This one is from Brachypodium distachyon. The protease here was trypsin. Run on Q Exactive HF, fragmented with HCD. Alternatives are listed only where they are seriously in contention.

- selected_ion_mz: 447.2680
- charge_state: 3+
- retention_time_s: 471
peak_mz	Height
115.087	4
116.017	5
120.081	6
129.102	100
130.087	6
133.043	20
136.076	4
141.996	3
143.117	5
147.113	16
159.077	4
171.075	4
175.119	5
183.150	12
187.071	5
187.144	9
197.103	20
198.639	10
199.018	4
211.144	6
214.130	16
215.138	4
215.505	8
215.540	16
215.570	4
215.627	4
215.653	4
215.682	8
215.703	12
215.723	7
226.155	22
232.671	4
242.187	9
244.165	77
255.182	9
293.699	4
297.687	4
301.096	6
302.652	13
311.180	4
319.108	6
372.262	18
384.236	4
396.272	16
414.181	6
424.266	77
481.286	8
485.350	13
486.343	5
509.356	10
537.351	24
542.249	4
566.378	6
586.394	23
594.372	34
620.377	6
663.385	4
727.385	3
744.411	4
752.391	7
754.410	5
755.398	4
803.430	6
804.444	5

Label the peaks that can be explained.
147.11	y1 +K
244.17	y2 +P
372.26	y3 +K
485.35	y4 +I
586.39	y5 +T
293.70	y5²⁺
214.13	b2 +GR
311.18	b3 +P
424.27	b4 +L
537.35	b5 +L
594.37	b6 +G
297.69	b6²⁺
754.41	b7 +C[Carbamidomethyl]
129.10	y1-H2O
130.09	y1-NH3
226.16	y2-H2O
197.10	b2-NH3
396.27	a4
509.36	a5
566.38	a6
183.15	internal PL-CO
187.14	internal TI-CO
211.14	internal PL
215.14	internal TI
242.19	internal IK
301.10	internal GC[Carbamidomethyl]T-H2O
319.11	internal GC[Carbamidomethyl]T
133.04	imm(C(cam))

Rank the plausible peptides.
GRPLLGC[Carbamidomethyl]TIKPK, 99%

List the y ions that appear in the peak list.
y1, y2, y3, y4 and y5.

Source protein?
Ribulose bisphosphate carboxylase large chain (rbcL, B3TN59), residues 166 to 177 (shared; other genes: 4).